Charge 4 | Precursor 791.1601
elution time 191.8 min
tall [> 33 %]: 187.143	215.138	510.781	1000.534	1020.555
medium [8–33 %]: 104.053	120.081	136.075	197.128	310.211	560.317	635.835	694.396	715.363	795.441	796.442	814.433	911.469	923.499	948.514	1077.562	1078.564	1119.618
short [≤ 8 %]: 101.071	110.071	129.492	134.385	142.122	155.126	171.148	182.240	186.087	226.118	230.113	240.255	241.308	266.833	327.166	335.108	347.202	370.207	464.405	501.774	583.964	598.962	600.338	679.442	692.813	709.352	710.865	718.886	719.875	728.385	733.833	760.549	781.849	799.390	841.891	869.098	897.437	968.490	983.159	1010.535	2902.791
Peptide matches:
1. LTITQFMNHPWINQSMVVPQTPLHTAR at M+1: probable, 85%
PTMs: none; Theoretical neutral mass: 3159.6110 Da; Bond coverage: 8 of 26; Protein: MAP kinase-activated protein kinase 3 (MAPKAPK3, Q16644); Position in protein: 293-319; Taxon: Homo sapiens; Precursor neutral mass: 3160.611 Da (M+1 peak); Residues whose order the peaks leave open: L1-T2, I3-Q14, S15-V17, P22-H24, T25-R27
Peak identities: y3 +TAR at 347.202, y6 +PLH at 694.396, y7 +T at 795.441, y8 +Q at 923.499, y9 +P at 1020.555, y9^2+ at 510.781, y10 +V at 1119.618, y10^2+ at 560.317, y13^2+ +SMV at 718.886, b2 +LT at 215.138, y9-H2O^2+ at 501.774, b2-H2O at 197.128, b3-H2O at 310.211, b15-H2O^2+ at 897.437, a2 at 187.143, int. PQ at 226.118, int. TQ at 230.113, int. PQT at 327.166, immonium Q at 101.071, immonium M at 104.053, immonium H at 110.071, immonium F at 120.081, y7 M+1 at 796.442

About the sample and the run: Species sampled: Homo sapiens. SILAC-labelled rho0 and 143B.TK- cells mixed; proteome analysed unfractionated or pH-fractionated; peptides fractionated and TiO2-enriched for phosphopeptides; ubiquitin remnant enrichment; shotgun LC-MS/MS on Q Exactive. Experimental condition: material: cells; strain: 143B.TK- and its rho0 derivative (mixed); method: SILAC labelling, Q Exactive; silac mix: rho0 cells versus parental 143B.TK- cells; fraction: pH 4. The proteins were cleaved with trypsin. Ions fragmented via HCD.